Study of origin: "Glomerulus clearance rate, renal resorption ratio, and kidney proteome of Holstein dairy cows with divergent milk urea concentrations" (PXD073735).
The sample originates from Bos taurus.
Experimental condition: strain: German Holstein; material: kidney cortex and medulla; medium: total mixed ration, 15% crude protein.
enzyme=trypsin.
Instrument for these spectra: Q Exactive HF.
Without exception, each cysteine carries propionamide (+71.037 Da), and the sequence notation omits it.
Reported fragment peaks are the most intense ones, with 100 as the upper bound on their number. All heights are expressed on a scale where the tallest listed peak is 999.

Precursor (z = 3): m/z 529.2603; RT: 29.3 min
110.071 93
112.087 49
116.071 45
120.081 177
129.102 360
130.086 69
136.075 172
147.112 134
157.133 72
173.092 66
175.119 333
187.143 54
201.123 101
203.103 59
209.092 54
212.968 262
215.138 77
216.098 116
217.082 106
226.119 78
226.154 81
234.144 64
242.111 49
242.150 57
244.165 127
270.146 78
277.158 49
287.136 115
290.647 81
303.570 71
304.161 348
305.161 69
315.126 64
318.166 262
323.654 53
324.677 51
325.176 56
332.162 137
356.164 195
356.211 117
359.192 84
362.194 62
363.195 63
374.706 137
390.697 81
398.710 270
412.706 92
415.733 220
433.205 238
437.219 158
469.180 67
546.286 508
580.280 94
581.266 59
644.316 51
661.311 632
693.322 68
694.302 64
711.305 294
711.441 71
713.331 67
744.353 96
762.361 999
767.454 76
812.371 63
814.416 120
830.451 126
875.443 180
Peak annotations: y1 = 175.119; y2 = 304.161; y3 = 433.205; y4 = 546.286; y5 = 661.311; y6 = 762.361; y7 = 875.443; b5 = 580.280; b5++ = 290.647; b6++ = 356.164; b7++ = 412.706; y2-NH3 = 287.136; y6-H2O = 744.353; b2-NH3 = 226.119; b3-H2O = 362.194; b6-NH3 = 694.302; internal IT-CO = 187.143; internal IT = 215.138; internal TD = 217.082; imm(H) = 110.071; imm(R-NH3) = 112.087
Sequences that fit:
- NKHEAMITDLEER, 0.99
Chemical formula: C65H108N20O24S
Mass error: +1.6 ppm
Intensity explained: 47%
Protein: Myosin-9 (MYH9, F1MQ37)
Position in protein: 1023-1035
Taxon: Bos taurus